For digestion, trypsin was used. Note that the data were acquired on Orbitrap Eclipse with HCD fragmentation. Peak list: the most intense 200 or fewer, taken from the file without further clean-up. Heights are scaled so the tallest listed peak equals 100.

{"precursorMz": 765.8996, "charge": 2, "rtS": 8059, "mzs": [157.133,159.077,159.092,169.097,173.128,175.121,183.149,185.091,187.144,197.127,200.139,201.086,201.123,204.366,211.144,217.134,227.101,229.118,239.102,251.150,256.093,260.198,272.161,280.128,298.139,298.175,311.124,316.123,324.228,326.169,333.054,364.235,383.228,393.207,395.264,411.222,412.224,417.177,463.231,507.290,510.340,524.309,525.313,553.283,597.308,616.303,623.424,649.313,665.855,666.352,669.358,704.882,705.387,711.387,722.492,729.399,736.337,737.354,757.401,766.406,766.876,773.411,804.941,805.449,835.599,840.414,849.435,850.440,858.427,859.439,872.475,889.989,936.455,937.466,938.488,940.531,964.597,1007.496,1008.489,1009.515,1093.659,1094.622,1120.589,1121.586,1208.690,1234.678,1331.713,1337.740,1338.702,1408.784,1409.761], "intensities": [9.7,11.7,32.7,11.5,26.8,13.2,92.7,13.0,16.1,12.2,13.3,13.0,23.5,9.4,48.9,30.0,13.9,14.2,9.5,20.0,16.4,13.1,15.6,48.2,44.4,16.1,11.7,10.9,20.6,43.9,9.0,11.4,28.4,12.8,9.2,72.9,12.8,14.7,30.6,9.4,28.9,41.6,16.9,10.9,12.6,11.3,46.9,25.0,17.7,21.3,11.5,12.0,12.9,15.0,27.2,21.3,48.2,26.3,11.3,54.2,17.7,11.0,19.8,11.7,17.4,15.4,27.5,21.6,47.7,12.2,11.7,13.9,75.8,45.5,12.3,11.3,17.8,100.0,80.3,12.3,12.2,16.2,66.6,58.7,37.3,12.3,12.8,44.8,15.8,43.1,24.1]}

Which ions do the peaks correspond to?
- 463.23: y4
- 649.31: y5
- 736.34: y6
- 849.44: y7
- 936.46: y8
- 1007.50: y9
- 1120.59: y10
- 665.86: y12^2+
- 201.09: b2
- 298.14: b3
- 411.22: b4
- 524.31: b5
- 280.13: b3-18
- 393.21: b4-18
- 383.23: a4
- 757.40: precursor-17^2+
- 272.16: internal IAS
- 298.18: internal SPI
- 324.23: internal PII
- 395.26: internal PIIA
- 159.09: immonium W
- 412.22: b4 13C
- 525.31: b5 13C
- 666.35: y12^2+ 13C
- 850.44: y7 13C
- 937.47: y8 13C
- 1121.59: y10 13C

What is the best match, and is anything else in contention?
[+42.0106]-ASPIIASLSWGQMK [99%]